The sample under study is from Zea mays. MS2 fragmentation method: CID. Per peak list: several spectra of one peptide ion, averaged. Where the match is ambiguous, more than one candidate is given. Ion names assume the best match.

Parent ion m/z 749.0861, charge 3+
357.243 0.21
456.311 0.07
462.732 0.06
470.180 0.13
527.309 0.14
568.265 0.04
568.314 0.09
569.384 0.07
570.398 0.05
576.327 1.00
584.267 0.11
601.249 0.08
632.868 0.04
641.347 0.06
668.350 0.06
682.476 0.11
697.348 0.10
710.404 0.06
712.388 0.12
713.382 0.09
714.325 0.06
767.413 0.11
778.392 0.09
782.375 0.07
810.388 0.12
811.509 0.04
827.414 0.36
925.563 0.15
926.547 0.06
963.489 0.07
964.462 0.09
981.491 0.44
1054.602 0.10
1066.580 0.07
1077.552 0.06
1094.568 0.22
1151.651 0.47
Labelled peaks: y3 357.243; y4 456.311; int PENE 470.180; b5 527.309; y5 569.384; y10²⁺ 576.327; y11²⁺ 632.868; b6 641.347; y6 682.476; b7 712.388; b7 M+1 713.382; y14²⁺ 767.413; b8-NH3 810.388; y7 811.509; b8 827.414; y8 925.563; b10-H2O 963.489; b10-NH3 964.462; b10 981.491; y9 1054.602; y20²⁺ 1066.580; b11-NH3 1077.552; b11 1094.568; y10 1151.651
Assignment: LLSNVNADPGIPENELLVPLK - 99%
Molecular formula: C101H169N25O32 | Backbone bonds with an ion: 14 of 20 | Residues the ladder does not order: L2-V5, P9-G10, P19-K21